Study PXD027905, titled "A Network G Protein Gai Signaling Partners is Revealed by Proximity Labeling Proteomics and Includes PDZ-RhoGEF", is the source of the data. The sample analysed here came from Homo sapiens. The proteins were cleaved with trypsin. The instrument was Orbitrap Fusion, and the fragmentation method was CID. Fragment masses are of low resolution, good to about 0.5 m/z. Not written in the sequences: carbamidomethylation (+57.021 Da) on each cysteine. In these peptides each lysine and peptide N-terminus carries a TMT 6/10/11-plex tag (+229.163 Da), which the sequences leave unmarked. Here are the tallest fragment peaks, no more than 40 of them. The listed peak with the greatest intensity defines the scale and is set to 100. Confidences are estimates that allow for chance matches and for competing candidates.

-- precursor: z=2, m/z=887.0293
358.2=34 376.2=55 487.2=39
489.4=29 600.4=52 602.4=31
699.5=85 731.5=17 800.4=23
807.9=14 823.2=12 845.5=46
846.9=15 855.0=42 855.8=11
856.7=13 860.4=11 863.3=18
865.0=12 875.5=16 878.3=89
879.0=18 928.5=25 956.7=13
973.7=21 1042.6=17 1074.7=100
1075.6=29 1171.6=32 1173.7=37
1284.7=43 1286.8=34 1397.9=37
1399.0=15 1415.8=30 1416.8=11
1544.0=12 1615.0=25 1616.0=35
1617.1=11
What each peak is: 358.2 = b(1), 376.2 = y(1), 487.2 = b(2), 489.4 = y(2), 600.4 = b(3), 602.4 = y(3), 699.5 = b(4), 731.5 = y(4), 800.4 = b(5), 845.5 = y(5), 878.3 = precursor-H2O++, 879.0 = precursor-NH3++, 928.5 = b(6), 956.7 = y(6)-NH3, 973.7 = y(6), 1042.6 = b(7), 1074.7 = y(7), 1075.6 = y(7) isotope, 1171.6 = b(8), 1173.7 = y(8), 1284.7 = b(9), 1286.8 = y(9), 1397.9 = b(10), 1399.0 = b(10) isotope, 1415.8 = y(10), 1416.8 = y(10) isotope
Peptide: QELVTQNELLK (confidence 99%)
Mods: only the fixed ones | Formula: C73[13C]8H139N17[15N]2O24 | Calculated monoisotopic mass: 1772.0449 Da | Precursor mass error: -0.5 ppm | Bonds covered: 10 of 10 | Organism: Homo sapiens | Order not fixed by the main ion series: none